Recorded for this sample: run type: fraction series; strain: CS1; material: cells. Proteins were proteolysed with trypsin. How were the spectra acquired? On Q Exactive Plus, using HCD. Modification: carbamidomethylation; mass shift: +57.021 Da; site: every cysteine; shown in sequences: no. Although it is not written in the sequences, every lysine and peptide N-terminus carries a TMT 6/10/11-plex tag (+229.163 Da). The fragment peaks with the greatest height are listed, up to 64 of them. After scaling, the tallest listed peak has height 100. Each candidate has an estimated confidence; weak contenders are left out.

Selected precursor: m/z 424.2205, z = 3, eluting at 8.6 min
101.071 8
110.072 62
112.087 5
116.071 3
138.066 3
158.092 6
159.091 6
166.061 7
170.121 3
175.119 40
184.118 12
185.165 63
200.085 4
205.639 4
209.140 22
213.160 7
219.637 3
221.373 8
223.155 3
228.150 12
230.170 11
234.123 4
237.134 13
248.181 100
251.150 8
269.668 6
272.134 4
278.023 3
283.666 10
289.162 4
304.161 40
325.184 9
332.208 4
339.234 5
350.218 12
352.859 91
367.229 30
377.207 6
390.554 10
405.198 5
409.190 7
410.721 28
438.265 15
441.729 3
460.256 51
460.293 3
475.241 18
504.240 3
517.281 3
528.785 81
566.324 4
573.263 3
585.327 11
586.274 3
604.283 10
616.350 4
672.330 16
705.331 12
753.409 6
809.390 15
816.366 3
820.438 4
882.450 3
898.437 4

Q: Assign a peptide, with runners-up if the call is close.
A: HAQTEWNR
Confidence: 99%
Alternatives: n/a

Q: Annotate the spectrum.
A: imm H = 110.072, y1 = 175.119, b1 = 367.229, y3 = 475.241, b2 = 438.265, b1++ = 184.118, y5 = 705.331, tag ion = 230.170, b3++ = 283.666, y4 = 604.283, b4-H2O++ = 325.184, imm Q = 101.071, y1-NH3 = 158.092, imm W = 159.091, imm R-NH3 = 112.087, a1 = 339.234, y2 = 289.162, b3 = 566.324, y2-NH3 = 272.134, y6-NH3 = 816.366, y4-H2O = 586.274, b2++ = 219.637